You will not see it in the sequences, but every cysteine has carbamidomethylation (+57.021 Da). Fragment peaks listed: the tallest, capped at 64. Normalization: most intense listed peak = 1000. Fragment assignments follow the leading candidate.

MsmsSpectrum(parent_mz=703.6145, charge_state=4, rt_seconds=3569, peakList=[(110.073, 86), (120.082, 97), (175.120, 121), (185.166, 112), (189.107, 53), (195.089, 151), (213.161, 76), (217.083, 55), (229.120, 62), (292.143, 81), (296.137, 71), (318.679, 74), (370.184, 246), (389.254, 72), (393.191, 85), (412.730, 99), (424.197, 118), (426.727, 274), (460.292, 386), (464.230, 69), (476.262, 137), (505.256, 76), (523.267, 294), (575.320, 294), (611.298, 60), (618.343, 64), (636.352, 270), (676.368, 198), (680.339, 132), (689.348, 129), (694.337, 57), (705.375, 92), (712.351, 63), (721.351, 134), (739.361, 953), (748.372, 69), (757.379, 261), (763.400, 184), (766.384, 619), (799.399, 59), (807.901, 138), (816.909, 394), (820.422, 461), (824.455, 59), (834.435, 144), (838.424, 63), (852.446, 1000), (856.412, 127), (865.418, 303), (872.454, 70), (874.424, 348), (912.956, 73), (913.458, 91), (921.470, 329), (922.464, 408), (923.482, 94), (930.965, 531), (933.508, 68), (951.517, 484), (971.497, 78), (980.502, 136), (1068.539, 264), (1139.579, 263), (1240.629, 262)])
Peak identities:
ion	m/z
y1 +R	175.120
y3 +TI	389.254
y4 +A	460.292
y5 +D	575.320
y6 +T	676.368
y7 +S	763.400
y8 +G	820.422
y9 +T	921.470
y10 +F	1068.539
y11 +A	1139.579
y12 +T	1240.629
y13 2+ +H	689.348
y15 2+ +PG	766.384
y16 2+ +T	816.909
y17 2+ +D	874.424
y18 2+ +L	930.965
y19 2+ +V	980.502
b3 +HTG	296.137
b7	739.361
b7 2+	370.184
b8 +L	852.446
b8 2+	426.727
b9 +V	951.517
b9 2+	476.262
b17 2+	872.454
y13-H2O 2+	680.339
y15-H2O 2+	757.379
y16-H2O 2+	807.901
y17-H2O 2+	865.418
y19-H2O 2+	971.497
b7-H2O	721.351
b8-H2O	834.435
b9-H2O	933.508
a8	824.455
VL-CO internal	185.166
GH internal	195.089
VL internal	213.161
DT internal	217.083
LD internal	229.120
PGH internal	292.143
TPGH internal	393.191
PGHTA internal	464.230
PGHTAF internal	611.298
imm. H	110.073
imm. F	120.082
Likeliest peptide: HTGAVLCLVLDTPGHTAFTGSTDATIR
ID confidence: 0.98
Formula: C121H195N35O40S
Monoisotopic mass: 2810.4021 Da
Mass error: +9.5 ppm
Explained intensity: 82%
Backbone bonds with an ion: 19 of 26
From protein: WD repeat-containing protein 86 (WDR86, Q86TI4)
Residues: 192-218
Organism: Homo sapiens
Precursor neutral mass: 2810.429 Da
Residues whose order the peaks leave open: H1-G3, A4-C7, P13-G14, T25-I26

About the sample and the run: Taxonomy: Homo sapiens. Peptides were fragmented with HCD.